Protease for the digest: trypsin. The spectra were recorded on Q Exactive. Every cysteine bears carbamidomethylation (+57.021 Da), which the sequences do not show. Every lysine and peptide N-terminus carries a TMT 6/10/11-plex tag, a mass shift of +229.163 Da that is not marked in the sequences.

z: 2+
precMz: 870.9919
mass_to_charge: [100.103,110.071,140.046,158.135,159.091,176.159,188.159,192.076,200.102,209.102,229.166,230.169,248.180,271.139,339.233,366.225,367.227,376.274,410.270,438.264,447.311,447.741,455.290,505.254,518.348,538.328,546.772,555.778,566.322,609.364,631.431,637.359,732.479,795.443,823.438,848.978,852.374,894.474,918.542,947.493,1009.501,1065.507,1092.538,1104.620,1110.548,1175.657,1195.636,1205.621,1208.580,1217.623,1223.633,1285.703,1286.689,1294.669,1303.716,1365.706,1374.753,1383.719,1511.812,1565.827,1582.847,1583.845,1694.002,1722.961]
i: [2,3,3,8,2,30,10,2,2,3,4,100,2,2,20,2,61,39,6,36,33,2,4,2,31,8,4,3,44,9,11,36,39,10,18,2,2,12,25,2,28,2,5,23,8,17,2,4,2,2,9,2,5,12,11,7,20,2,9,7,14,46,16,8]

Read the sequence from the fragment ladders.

In neutral form, the 2+ precursor at m/z 870.9919 has a mass of 1739.969 Da.

y series, C-terminal residue first, counted from water plus a proton (19.018):
y1 376.274: +357.256 = K(+229.16)
y2 447.311: +71.037 = A
y3 518.348: +71.037 = A
y4 631.431: +113.083 = L/I
y5 732.479: +101.048 = T
y ion 918.542: +186.063 = tentatively W, or A + D, or E + G, order unknown
y ion 1104.620: +186.078 = W
y ion 1175.657: +71.037 = A
y ion 1303.716: +128.059 = Q
y ion 1374.753: +71.037 = A
Going from the last y ion to the whole peptide (MH+): 366.22 = H with the terminal +229.16

Take a proton (1.007) as the start and read the b series from the N-terminus:
b1 367.227: +366.220 = H with the terminal +229.16
b2 438.264: +71.037 = A
b3 566.322: +128.058 = Q
b4 637.359: +71.037 = A
b5 823.438: +186.079 = W
b6 894.474: +71.036 = A
b7 1009.501: +115.027 = D
b8 1110.548: +101.047 = T
b9 1223.633: +113.085 = L/I
b10 1294.669: +71.036 = A
b11 1365.706: +71.037 = A
Mass difference, last b ion to MH+ minus H2O: 357.26 = K(+229.16)

Assigned peptide HAQAWADTLAAK, theoretical mass 1739.972 Da. The masses do not tell L from I, so that choice is not read from the ladders.

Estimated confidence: 99%
Peak assignments:
immonium H: 110.071
immonium W: 159.091
int AQ: 200.102
intact tag: 230.169
int AQA: 271.139
a_1: 339.233
b_1: 367.227
y_1: 376.274
a_2: 410.270
b_2: 438.264
y_2: 447.311
b_6²⁺: 447.741
b_7²⁺: 505.254
y_3: 518.348
a_3: 538.328
b_8-H2O²⁺: 546.772
b_8²⁺: 555.778
b_3: 566.322
a_4: 609.364
y_4: 631.431
b_4: 637.359
y_5: 732.479
a_5: 795.443
b_5: 823.438
b_6: 894.474
y_7: 918.542
b_7: 1009.501
b_8-H2O: 1092.538
y_8: 1104.620
b_8: 1110.548
y_9: 1175.657
a_9: 1195.636
b_9-H2O: 1205.621
b_9: 1223.633
y_10-H2O: 1285.703
y_10-NH3: 1286.689
b_10: 1294.669
y_10: 1303.716
b_11: 1365.706
y_11: 1374.753